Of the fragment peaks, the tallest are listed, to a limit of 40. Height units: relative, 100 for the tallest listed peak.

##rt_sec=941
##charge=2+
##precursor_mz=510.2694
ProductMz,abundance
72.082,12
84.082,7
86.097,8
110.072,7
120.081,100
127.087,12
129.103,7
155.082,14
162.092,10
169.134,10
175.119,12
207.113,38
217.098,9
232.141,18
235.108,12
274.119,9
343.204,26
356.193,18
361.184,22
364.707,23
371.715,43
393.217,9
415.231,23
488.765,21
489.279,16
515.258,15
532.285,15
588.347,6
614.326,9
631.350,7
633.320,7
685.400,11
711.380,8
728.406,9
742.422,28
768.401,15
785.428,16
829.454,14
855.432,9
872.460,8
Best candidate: FSGPVK(carb)EGR [probable]
Modifications: carbamylation on K6
Theoretical neutral mass: 1018.5196 Da
Mass error: +4.6 ppm
Bond coverage: 8 of 8
Protein's organism: Candidatus Nitrospira
Neutral mass: 1018.524 Da
Assignments: 175.119 [y1], 232.141 [y2], 361.184 [y3], 532.285 [y4], 631.350 [y5], 728.406 [y6], 364.707 [y6 2+], 785.428 [y7], 393.217 [y7 2+], 872.460 [y8], 235.108 [b2], 515.258 [y4-NH3], 614.326 [y5-NH3], 711.380 [y6-NH3], 356.193 [y6-NH3 2+], 768.401 [y7-NH3], 855.432 [y8-NH3], 217.098 [b2-H2O], 274.119 [b3-H2O], 207.113 [a2], 127.087 [int. GP-CO], 155.082 [int. GP], 72.082 [imm. V], 120.081 [imm. F]

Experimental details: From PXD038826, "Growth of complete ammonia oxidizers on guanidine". The sample was prepared from Candidatus Nitrospira inopinata. Digested with trypsin. Peptides were fragmented with HCD and the spectra were recorded on Q Exactive HF.